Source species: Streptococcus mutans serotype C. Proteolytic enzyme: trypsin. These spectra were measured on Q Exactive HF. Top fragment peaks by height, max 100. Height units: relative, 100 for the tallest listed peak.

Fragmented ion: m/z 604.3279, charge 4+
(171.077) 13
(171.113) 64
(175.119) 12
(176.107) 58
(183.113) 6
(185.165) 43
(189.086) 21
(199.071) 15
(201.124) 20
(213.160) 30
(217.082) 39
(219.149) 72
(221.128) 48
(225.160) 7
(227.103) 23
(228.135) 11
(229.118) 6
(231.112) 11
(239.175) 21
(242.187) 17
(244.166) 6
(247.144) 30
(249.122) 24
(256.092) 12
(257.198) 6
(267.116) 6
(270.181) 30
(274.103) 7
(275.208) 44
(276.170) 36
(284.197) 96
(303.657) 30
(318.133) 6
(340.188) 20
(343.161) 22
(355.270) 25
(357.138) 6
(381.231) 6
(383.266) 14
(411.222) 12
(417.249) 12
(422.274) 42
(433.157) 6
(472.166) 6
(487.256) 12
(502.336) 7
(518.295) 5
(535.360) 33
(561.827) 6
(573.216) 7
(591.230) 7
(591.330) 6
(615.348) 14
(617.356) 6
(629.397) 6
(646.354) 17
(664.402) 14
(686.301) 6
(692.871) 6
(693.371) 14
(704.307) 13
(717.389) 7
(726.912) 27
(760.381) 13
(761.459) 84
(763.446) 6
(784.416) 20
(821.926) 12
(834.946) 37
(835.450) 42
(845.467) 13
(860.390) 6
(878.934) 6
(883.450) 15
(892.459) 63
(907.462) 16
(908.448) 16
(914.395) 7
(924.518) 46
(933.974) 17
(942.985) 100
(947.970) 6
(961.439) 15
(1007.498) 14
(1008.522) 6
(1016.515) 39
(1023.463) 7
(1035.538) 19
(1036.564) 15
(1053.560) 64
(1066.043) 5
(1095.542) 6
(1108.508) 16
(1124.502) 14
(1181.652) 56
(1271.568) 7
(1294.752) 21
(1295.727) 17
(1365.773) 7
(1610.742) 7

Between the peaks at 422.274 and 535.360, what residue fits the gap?
The distance between the peaks is 113.086, which fits the residue mass of leucine or isoleucine (L/I), 113.084.

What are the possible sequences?
LGIVFTDTDSALKEYPELFKK
Probability: 0.99

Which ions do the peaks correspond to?
942.985 y16++ | 284.197 b3 | 761.459 y6 | 219.149 int VF-CO | 1053.560 y8 | 171.113 b2 | 892.459 y15++ | 1181.652 y9 | 221.128 int FT-CO | 924.518 y7 | 275.208 y2 | 185.165 int IV-CO | 835.450 y14++ M+1 | 422.274 y3 | 1016.515 y17++ | 217.082 int TD | 834.946 y14++ | 276.170 int FK | 535.360 y4 | 213.160 int IV | 270.181 int GIV | 247.144 int VF | 726.912 y12++ | 355.270 a4 | 249.122 int FT | 227.103 int PE | 189.086 int TD-CO | 1294.752 y10 | 340.188 int PEL | 784.416 y13++ | 242.187 int LK | 933.974 y16-H2O++ | 199.071 int TD-H2O | 883.450 y15-H2O++ | 664.402 y5 | 383.266 b4 | 615.348 int PELFK | 256.092 int DSA-H2O | 487.256 int PELF | 417.249 int GIVF | 231.112 int FT-H2O | 274.103 int DSA | 1365.773 y11 | 433.157 int TDTD | 381.231 y6++ | 257.198 y2-H2O | 591.330 y9++ | 1066.043 y18++ | 518.295 int ELFK